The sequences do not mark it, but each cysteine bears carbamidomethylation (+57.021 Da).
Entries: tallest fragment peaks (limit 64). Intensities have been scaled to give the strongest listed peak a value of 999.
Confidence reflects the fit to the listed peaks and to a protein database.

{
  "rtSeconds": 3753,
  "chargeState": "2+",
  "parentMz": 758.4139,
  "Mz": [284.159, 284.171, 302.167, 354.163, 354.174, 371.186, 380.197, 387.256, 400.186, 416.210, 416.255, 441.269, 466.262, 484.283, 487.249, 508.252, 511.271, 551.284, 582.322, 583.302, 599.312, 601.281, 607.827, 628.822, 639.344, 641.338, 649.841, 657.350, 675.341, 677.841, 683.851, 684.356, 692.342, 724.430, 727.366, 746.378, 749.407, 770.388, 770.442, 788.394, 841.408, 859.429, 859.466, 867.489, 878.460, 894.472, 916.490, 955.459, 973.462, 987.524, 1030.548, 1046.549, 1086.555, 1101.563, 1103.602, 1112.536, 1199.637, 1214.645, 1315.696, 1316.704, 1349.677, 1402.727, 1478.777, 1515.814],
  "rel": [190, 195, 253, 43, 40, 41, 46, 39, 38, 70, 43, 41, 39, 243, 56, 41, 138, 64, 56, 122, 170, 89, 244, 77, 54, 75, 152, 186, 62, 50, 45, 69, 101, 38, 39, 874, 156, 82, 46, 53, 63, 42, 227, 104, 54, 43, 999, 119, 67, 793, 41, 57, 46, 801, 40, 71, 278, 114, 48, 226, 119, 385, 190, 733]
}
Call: ISTLNAGIFDSLHK
Confidence: secure, 99%
Modifications: none | Error: +2.6 ppm | Bonds covered: 11 of 13 | From protein: Carboxypeptidase N subunit 2 (zgc:153913, A0A8C1N4E3)
Marked peaks: b3-H2O at 284.159, y2 at 284.171, b3 at 302.167, int. STLN at 416.210, y4 at 484.283, y10++ at 551.284, b6-H2O at 582.322, b6-NH3 at 583.302, y5 at 599.312, y11++ at 607.827, b7-H2O at 639.344, y12-NH3++ at 649.841, b7 at 657.350, y6 at 746.378, p-H2O++ at 749.407, b8 at 770.442, y7 at 859.466, y8 at 916.490, y9 at 987.524, y10 at 1101.563, y11 at 1214.645, y12 at 1315.696, y13 at 1402.727, p at 1515.814

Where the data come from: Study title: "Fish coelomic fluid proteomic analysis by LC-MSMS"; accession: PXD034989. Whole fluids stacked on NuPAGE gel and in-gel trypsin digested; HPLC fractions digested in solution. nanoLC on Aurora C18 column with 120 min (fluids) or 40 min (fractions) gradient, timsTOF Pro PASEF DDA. Peptides were generated by digestion with trypsin. MS used: timsTOF Pro.